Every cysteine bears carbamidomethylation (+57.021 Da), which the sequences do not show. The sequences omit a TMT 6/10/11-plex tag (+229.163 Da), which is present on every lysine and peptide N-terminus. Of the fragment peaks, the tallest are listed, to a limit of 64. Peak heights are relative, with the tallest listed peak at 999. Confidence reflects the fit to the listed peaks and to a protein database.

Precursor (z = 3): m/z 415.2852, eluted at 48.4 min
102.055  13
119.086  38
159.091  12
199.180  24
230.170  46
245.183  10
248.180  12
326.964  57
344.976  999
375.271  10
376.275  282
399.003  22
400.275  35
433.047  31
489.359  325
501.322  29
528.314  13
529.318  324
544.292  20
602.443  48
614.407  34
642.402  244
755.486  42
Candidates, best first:
- GLEIILK | confident, 98%
PTMs: only the fixed ones
Formula: C53[13C]8H108N10[15N]2O14
Calculated mass: 1242.8317 Da
From protein: Periplasmic [NiFe] hydrogenase large subunit (DQK91_07035, A0A6P1ZIP9)
Position in protein: 47-53
Neutral mass: 1242.834 Da
Fragment assignments: y2 = 489.359 | b3 = 529.318 | y1 = 376.275 | b4 = 642.402 | y3 = 602.443 | whole tag = 230.170 | b5 = 755.486 | b2 = 400.275 | a4 = 614.407 | a3 = 501.322 | Imm-E = 102.055 | y2++ = 245.183

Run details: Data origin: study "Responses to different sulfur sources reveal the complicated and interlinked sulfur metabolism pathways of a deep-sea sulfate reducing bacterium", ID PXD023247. The sample derives from Oceanidesulfovibrio marinus. Conditions of this sample: run type: fraction series; strain: CS1; material: cells. The sample was digested using trypsin. Instrument: Q Exactive Plus; fragmentation: HCD.